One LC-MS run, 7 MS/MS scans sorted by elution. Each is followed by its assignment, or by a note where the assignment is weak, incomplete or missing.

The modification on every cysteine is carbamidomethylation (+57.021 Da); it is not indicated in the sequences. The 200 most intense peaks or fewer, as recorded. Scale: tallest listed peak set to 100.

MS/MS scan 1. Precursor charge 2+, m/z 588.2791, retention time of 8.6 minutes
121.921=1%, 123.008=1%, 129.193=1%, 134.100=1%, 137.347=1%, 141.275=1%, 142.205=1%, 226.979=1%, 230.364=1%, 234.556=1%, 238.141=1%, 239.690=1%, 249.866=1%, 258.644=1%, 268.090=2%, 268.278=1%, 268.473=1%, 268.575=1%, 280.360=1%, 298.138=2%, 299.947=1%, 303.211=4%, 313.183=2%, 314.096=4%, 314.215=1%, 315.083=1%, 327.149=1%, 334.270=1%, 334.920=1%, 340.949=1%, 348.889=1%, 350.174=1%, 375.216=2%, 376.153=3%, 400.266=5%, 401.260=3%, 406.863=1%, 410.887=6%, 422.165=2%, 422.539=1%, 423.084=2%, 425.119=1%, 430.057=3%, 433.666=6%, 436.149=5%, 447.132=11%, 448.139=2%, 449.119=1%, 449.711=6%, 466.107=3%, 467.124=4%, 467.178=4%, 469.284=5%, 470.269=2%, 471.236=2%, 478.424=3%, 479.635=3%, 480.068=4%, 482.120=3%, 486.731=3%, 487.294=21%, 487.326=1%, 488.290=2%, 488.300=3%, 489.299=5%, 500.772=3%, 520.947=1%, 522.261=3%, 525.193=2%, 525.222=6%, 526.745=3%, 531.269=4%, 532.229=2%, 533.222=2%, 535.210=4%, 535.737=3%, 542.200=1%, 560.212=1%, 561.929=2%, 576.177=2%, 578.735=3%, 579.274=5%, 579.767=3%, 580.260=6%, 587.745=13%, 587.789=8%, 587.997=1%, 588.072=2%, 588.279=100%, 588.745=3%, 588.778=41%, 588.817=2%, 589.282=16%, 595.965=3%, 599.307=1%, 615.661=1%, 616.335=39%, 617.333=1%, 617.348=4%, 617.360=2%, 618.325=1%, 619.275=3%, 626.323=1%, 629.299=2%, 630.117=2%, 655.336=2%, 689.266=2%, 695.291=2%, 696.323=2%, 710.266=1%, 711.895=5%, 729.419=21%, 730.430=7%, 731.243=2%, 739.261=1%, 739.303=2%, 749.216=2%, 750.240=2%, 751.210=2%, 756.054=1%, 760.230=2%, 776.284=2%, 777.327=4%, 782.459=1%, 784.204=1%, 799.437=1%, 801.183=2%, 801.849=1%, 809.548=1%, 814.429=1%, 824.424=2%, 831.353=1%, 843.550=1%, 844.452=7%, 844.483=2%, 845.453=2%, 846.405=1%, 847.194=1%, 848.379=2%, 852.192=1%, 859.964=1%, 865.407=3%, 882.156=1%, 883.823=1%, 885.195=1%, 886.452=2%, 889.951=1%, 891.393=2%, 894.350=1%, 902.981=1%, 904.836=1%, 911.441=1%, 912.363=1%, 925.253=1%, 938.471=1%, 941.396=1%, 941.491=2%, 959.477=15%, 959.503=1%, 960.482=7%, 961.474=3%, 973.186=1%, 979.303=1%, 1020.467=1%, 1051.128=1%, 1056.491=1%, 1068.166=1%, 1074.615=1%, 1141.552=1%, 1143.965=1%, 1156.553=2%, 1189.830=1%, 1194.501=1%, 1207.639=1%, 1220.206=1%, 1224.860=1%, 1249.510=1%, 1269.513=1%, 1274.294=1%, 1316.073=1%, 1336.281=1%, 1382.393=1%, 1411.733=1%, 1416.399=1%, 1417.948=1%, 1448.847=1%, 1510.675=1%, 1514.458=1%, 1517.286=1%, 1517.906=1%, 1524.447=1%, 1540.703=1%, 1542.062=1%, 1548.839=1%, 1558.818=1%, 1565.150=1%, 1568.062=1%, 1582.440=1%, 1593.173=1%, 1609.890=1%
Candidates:
- DTDDIESPKR (0.99)
Precursor error: -2.5 ppm
Bonds covered: 7 of 9
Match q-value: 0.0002
Organism: Homo sapiens
Neutral mass: 1174.544 Da
Order taken from the database: D1-T2, K9-R10
Matched peaks:
p++ 588.279
p++ M+1 588.778
y5+ 616.335
y6+ 729.419
y4+ 487.294
p++ M+2 589.282
y8+ 959.477
b4+ 447.132
y8+ M+1 960.482
y7+ 844.452
p-H2O++ 579.274
y3+ 400.266
y4-H2O+ 469.284
y2+ 303.211
b3-H2O+ 314.096
y4+ M+1 488.300
y9-NH3++ 522.261
p-NH3++ 579.767
b4+ M+1 448.139
y8-H2O++ 471.236
internal-SPK 313.183
y4-NH3+ 470.269
b6+ 689.266
y7+ M+1 845.453
b7+ 776.284
b5-H2O+ 542.200
y5-NH3+ 599.307
y5+ M+1 617.333
b5+ 560.212

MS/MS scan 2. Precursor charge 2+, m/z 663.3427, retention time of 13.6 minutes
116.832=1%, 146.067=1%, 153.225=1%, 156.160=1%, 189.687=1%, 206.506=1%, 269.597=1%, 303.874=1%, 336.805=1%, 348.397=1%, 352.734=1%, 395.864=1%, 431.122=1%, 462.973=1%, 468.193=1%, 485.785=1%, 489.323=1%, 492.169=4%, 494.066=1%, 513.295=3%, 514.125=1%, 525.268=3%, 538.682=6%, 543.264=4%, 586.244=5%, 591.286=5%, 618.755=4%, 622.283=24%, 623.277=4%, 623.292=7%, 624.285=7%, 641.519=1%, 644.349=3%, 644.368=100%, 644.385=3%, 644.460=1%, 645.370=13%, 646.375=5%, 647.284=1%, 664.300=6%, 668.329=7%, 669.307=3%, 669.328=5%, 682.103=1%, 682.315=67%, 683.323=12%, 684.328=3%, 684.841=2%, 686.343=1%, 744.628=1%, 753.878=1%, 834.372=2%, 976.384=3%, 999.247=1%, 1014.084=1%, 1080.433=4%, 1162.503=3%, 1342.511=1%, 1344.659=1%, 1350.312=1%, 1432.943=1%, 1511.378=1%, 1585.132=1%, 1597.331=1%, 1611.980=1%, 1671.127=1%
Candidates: unknown
Neutral mass: 1324.671 Da

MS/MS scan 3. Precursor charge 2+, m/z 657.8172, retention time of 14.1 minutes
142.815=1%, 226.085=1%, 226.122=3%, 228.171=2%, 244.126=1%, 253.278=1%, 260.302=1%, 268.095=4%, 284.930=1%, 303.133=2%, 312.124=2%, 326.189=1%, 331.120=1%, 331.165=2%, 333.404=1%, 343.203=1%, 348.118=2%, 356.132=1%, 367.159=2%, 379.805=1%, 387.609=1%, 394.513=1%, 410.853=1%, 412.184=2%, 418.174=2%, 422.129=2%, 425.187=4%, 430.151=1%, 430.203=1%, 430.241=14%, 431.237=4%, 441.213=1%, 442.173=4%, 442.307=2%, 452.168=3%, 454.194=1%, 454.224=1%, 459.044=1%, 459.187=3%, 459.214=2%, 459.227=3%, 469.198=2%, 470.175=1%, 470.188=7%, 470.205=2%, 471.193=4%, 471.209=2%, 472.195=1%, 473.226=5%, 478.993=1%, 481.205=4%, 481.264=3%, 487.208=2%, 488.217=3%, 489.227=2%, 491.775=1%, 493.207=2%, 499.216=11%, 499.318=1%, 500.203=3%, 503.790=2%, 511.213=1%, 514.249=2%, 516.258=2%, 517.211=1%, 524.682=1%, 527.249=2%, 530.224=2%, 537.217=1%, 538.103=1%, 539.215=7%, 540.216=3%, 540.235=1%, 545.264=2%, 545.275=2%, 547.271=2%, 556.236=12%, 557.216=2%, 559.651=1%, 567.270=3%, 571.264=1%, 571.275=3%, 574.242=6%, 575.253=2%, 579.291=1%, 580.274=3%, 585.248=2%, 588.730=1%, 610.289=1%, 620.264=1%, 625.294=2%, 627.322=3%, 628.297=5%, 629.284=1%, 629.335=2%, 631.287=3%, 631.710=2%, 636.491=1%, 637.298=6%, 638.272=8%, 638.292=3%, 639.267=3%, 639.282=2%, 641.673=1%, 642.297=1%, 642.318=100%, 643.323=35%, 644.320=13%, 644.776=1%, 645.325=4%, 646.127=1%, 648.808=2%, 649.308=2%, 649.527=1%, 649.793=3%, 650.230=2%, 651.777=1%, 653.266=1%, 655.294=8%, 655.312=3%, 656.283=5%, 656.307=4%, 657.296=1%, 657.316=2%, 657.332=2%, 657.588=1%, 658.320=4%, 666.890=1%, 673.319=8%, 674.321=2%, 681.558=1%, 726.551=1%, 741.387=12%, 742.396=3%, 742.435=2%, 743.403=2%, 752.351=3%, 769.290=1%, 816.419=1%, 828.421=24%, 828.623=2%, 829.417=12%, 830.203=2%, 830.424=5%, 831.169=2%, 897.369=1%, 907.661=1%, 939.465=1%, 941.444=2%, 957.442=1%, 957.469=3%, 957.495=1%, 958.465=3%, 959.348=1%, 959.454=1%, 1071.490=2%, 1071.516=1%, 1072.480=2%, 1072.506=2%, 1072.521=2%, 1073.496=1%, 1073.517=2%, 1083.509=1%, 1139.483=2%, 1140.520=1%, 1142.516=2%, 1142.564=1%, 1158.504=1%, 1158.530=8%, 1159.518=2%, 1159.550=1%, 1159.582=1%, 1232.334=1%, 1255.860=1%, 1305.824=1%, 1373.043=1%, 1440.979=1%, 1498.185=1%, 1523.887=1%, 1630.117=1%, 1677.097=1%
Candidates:
- GVSNESVPDSPAR (0.99)
Precursor error: -1.0 ppm
Bonds covered: 10 of 12
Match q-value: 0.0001
Organism: Homo sapiens
Neutral mass: 1313.620 Da
Order taken from the database: G1-V2, P11-A12
Matched peaks:
y6+ 642.318
y6+ M+1 643.323
y8+ 828.421
y4+ 430.241
y7+ 741.387
b6-H2O+ 556.236
y8+ M+1 829.417
y11+ 1158.530
b7+ 673.319
b5-NH3+ 470.188
b6+ 574.242
y8+ M+2 830.424
b5-NH3+ M+1 471.193
b7-H2O+ 655.312
y7+ M+1 742.396
b8-H2O+ 752.351
y9+ M+1 958.465
y9+ 957.469
b3-H2O+ 226.122
y5+ 545.264
y10+ 1071.490
a5+ 459.214
y7+ M+2 743.403
p-NH3++ 649.308
y6-NH3+ 625.294
b5-H2O+ 469.198
y5-H2O+ 527.249
b5+ 487.208
b7+ M+1 674.321
b6-NH3+ 557.216
p-H2O++ 648.808
y3-NH3+ 326.189
y3+ 343.203
y11-NH3++ 571.264
b3+ 244.126
y9-H2O+ 939.465
b5-NH3+ M+2 472.195
b12+ 1140.520

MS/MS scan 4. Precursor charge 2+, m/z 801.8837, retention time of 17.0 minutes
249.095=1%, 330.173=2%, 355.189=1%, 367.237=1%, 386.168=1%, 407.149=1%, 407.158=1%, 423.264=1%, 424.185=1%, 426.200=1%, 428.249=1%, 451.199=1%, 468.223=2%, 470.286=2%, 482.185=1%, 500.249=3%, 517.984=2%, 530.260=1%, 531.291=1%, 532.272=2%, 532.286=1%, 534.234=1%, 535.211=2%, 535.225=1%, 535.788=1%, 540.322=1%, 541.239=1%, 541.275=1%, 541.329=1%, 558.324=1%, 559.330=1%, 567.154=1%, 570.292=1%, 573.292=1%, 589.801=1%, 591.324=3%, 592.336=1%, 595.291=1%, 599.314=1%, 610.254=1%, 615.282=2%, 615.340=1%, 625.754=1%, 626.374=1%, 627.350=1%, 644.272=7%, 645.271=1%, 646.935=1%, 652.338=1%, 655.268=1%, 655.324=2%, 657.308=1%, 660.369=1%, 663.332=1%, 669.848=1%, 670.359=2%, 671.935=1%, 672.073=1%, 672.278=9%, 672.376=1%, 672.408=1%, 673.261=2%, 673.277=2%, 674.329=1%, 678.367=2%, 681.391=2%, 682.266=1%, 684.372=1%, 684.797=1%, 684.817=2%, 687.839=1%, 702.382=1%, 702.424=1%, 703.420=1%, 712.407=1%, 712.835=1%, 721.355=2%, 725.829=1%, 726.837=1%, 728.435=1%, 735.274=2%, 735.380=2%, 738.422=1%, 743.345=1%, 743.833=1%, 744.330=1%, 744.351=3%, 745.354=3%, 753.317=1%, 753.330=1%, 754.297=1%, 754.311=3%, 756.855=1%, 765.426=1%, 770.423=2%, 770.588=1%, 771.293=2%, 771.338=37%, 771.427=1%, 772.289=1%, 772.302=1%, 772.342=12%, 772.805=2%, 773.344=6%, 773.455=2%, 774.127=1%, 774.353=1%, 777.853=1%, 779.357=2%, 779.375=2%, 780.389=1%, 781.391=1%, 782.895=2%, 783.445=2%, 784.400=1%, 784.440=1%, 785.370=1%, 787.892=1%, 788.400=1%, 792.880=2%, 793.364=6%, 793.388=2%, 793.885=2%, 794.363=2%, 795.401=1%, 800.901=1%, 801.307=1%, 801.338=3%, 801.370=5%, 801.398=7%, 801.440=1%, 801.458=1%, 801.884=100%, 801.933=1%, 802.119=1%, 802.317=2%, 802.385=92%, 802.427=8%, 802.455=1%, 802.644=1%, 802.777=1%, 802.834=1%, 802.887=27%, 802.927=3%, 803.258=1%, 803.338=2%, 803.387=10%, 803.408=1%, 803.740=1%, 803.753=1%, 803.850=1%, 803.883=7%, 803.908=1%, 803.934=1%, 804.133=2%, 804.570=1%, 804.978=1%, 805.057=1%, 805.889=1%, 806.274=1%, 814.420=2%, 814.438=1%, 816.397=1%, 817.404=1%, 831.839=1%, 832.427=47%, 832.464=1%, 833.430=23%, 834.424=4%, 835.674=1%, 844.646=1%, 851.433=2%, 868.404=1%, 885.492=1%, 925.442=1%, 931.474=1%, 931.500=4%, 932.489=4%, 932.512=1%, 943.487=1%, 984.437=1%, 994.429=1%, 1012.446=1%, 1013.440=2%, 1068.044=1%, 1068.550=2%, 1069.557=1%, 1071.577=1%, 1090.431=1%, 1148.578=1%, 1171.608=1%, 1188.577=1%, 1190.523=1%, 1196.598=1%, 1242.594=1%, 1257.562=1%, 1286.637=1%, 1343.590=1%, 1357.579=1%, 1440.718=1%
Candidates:
- YNEQHVPGSPFTAR (0.99)
Precursor error: -3.6 ppm
Bonds covered: 8 of 13
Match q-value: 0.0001
Organism: Homo sapiens
Neutral mass: 1601.753 Da
Order taken from the database: Y1-N2, P10-R14
Matched peaks:
p++ 801.884
y8+ 832.427
b6+ 771.338
y8+ M+1 833.430
b5+ 672.278
p-NH3++ 793.364
y9+ 931.500
y5+ 591.324
b6-NH3+ 754.311
y6+ 678.367
y10+ 1068.550
b4+ 535.211
p-H2O++ 792.880
p-H2O++ M+1 793.388
y7+ 735.380
p-H2O++ M+2 793.885
y8-H2O+ 814.420
y3-NH3+ 330.173
y12++ 663.332
b6-H2O+ 753.317
a6+ 743.345
b9-H2O+ 994.429
y11+ 1196.598
y11-H2O++ 589.801
y10+ M+1 1069.557
b3+ 407.158
b7+ 868.404
b9+ 1012.446

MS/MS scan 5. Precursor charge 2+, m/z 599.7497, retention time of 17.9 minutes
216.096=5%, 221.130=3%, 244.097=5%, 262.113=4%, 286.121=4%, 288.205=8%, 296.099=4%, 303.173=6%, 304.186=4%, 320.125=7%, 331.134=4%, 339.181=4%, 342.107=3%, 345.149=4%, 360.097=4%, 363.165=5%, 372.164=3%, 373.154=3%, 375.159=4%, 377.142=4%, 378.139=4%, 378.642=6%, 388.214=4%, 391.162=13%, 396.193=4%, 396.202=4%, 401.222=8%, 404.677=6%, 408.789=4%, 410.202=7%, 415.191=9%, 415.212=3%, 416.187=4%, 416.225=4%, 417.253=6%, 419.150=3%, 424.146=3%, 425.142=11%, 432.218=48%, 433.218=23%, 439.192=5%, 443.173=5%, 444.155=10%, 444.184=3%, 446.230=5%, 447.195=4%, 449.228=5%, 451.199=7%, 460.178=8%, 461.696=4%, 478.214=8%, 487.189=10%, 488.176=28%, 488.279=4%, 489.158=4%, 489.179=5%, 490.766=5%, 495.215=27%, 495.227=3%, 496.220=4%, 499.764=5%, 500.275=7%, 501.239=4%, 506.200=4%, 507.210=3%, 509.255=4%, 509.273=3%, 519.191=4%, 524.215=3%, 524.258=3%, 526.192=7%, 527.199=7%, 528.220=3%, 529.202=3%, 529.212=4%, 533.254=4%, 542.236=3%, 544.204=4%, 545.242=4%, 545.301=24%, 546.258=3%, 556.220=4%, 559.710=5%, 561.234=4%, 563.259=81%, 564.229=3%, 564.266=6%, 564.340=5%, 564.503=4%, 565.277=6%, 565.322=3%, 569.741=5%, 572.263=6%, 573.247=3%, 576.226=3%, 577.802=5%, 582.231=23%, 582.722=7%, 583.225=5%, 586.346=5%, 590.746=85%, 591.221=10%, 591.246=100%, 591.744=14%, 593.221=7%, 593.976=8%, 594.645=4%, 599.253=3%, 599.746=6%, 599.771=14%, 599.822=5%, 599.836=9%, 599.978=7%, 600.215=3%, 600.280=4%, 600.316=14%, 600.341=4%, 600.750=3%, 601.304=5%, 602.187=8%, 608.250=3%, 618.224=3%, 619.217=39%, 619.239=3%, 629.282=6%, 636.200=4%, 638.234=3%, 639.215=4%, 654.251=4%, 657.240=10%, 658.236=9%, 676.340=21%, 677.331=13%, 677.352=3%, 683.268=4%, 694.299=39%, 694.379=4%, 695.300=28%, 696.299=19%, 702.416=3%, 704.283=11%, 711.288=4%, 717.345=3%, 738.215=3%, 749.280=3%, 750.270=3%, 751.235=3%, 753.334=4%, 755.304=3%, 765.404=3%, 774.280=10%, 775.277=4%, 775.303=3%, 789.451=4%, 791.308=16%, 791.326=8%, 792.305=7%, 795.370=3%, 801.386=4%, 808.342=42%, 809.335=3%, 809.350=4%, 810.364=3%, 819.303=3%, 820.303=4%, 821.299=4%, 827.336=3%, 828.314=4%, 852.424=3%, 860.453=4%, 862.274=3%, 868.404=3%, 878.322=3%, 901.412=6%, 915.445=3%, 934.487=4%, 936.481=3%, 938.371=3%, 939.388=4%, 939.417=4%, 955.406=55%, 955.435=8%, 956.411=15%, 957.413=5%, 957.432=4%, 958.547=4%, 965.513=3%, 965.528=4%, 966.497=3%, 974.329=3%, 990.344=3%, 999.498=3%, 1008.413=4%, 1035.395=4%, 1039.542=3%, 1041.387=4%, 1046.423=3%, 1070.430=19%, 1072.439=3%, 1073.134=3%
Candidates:
- QDFNMMEQR (0.99)
Precursor error: -4.9 ppm
Bonds covered: 7 of 8
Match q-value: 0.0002
Organism: Homo sapiens
Neutral mass: 1197.485 Da
Order taken from the database: Q8-R9
Matched peaks:
p-NH3++ 591.246
p-H2O++ 590.746
y4+ 563.259
y7+ 955.406
y3+ 432.218
y6+ 808.342
b5-NH3+ 619.217
y5+ 694.299
b4-NH3+ 488.176
y5+ M+1 695.300
y3+ M+1 433.218
y8+ 1070.430
y5+ M+2 696.299
y7+ M+1 956.411
p-NH3++ M+1 591.744
b3+ 391.162
b4-H2O+ 487.189
y3-NH3+ 415.191
y7++ 478.214
y6-NH3+ 791.326
y8-NH3++ 527.199
y4+ M+1 564.266
y6++ 404.677
y2+ 303.173
b4-NH3+ M+1 489.179
b2+ 244.097
a2+ 216.096
a3+ 363.165
y7+ M+2 957.413
internal-DFN 377.142
y6+ M+1 809.350
y4-H2O+ 545.242
b6-NH3+ 750.270
b7-H2O+ 878.322
b5-H2O+ 618.224
y7-NH3+ 938.371
b3-H2O+ 373.154
b6-H2O+ 749.280

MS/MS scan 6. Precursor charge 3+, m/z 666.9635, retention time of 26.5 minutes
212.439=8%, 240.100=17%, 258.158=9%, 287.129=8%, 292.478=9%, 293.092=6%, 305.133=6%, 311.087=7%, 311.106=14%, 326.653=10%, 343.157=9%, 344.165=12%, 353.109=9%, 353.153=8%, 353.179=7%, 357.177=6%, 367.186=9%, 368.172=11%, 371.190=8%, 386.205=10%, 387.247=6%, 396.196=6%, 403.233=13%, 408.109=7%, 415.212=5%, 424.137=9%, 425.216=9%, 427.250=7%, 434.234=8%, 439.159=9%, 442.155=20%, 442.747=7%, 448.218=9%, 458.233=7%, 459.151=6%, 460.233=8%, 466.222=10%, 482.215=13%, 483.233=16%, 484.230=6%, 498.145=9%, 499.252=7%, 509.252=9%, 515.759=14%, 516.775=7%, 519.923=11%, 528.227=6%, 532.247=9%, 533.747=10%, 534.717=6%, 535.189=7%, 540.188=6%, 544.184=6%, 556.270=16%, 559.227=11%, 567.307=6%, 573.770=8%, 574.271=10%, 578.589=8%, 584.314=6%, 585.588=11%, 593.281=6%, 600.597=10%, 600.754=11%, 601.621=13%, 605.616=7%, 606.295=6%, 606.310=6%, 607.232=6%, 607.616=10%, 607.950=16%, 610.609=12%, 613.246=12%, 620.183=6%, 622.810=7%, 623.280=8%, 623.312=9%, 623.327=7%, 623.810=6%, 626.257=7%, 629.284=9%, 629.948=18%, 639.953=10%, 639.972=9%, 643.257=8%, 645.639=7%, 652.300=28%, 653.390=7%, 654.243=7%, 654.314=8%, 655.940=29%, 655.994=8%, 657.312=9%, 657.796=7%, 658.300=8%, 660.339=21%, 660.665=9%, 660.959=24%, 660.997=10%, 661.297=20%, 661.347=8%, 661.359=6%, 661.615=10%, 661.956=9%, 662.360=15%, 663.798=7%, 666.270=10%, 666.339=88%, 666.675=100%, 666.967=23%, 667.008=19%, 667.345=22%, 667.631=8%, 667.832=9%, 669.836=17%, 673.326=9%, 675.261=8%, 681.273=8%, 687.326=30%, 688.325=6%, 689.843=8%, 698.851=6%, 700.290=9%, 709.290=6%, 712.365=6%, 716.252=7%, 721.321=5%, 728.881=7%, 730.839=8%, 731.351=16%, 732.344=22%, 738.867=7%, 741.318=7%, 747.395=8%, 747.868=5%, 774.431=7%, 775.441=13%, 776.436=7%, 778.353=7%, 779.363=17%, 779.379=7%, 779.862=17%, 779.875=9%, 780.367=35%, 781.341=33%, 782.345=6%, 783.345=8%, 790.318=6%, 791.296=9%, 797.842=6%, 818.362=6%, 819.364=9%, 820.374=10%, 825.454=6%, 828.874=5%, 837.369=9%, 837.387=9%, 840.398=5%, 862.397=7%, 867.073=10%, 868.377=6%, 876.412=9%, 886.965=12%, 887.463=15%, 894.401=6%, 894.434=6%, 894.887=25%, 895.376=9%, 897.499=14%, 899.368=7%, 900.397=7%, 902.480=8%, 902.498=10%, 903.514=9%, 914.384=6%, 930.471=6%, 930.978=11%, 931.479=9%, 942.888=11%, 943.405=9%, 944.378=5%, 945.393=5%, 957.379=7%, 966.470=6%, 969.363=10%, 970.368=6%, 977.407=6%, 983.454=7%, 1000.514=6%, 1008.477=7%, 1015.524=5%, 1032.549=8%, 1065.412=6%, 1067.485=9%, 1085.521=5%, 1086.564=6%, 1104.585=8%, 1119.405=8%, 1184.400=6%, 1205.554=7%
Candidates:
- NPDDPDTVDVIMHM[+15.9949]LDR (0.85)
Precursor error: -6.8 ppm
Bonds covered: 10 of 16
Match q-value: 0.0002
Organism: Homo sapiens
Neutral mass: 1997.869 Da
Order taken from the database: N1-P2, V8-D9, H13-M14, L15-R17
Matched peaks:
y5+ 687.326
p-H2O+++ 660.959
p-H2O+++ M+1 661.297
b4+ 442.155
y13++ 779.363
y13++ M+1 779.862
y8++ 515.759
y3+ 403.233
y5++ 344.165
y7++ 466.222
b9+ 969.363
y3-NH3+ 386.205
y10++ M+1 623.312
y4-H2O+ 532.247
y11++ 673.326
b4-H2O+ 424.137
y12++ 730.839
b6+ 654.243
y15-CH4SO++ 862.397
y10++ 622.810
b9+ M+1 970.368
y5+ M+1 688.325
y15++ 894.401
b14-NH3++ 790.318
y6+ 818.362
y10++ M+2 623.810

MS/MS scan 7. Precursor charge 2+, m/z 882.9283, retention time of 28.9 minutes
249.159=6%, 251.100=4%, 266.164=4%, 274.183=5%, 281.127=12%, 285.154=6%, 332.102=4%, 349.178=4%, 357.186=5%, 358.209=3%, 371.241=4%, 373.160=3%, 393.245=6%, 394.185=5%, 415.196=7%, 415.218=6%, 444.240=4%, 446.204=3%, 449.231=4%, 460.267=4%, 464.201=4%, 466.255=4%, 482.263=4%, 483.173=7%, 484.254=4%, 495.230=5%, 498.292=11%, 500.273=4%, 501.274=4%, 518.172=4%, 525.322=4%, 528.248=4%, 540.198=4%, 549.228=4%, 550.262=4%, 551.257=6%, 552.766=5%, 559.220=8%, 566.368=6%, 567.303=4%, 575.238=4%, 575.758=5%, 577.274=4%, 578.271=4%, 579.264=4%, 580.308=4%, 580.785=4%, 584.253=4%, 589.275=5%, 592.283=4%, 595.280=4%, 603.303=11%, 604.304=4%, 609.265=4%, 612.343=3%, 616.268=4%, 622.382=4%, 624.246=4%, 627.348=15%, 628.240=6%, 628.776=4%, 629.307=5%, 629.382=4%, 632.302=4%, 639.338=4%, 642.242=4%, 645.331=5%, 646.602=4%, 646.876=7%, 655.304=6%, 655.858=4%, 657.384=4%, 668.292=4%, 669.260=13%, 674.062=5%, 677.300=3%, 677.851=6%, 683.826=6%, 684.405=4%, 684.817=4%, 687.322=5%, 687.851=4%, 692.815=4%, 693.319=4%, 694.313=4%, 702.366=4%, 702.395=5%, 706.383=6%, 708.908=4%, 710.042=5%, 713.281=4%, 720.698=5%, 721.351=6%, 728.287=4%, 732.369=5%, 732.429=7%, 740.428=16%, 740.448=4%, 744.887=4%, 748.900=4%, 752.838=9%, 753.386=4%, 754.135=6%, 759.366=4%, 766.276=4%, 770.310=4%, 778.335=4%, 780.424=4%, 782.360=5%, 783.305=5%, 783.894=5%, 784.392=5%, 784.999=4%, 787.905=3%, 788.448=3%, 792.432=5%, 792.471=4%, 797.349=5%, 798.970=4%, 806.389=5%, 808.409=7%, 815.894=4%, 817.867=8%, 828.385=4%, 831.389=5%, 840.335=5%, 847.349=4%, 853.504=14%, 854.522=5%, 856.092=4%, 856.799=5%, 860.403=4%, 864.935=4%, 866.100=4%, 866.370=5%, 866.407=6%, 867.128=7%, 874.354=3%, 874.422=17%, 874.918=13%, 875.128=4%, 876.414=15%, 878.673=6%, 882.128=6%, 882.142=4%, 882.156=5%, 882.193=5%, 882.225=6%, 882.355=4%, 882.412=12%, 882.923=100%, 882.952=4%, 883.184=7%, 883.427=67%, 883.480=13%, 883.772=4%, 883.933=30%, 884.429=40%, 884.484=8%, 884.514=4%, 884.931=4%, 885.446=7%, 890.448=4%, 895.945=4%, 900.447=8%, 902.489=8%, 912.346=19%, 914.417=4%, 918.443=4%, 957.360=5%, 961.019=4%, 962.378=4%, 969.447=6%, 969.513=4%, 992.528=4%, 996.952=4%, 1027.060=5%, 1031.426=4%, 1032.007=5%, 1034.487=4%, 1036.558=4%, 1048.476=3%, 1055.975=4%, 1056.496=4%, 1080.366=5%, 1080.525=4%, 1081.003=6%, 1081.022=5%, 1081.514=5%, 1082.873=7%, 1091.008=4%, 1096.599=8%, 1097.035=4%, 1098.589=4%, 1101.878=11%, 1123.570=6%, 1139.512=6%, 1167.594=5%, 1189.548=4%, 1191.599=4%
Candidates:
- [-17.0265]-QENQWNELLETLHK (0.90)
Precursor error: -3.3 ppm
Bonds covered: 5 of 13
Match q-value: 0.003
Organism: Homo sapiens
Neutral mass: 1763.842 Da
Order taken from the database: Q1-W5, E10-K14
Matched peaks:
p++ 882.923
p++ M+1 883.427
p++ M+3 884.429
p++ M+2 883.933
b7+ 912.346
p-NH3++ 874.422
y6+ 740.428
y5+ 627.348
y7+ 853.504
p-NH3++ M+1 874.918
b5+ 669.260
y9+ 1096.599
b6+ 783.305
b6-NH3+ 766.276

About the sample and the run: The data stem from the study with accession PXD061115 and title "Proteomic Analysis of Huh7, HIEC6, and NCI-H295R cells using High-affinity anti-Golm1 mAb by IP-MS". This one is from Homo sapiens. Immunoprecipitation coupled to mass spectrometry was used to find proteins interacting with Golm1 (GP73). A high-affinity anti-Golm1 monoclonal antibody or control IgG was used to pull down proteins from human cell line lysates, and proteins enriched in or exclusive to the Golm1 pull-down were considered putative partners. The sample: strain: NCI-H295R; treatment: control IgG pull-down; extract: immunoprecipitation. The digest was prepared with trypsin. Acquired on Bruker Daltonics timsTOF series.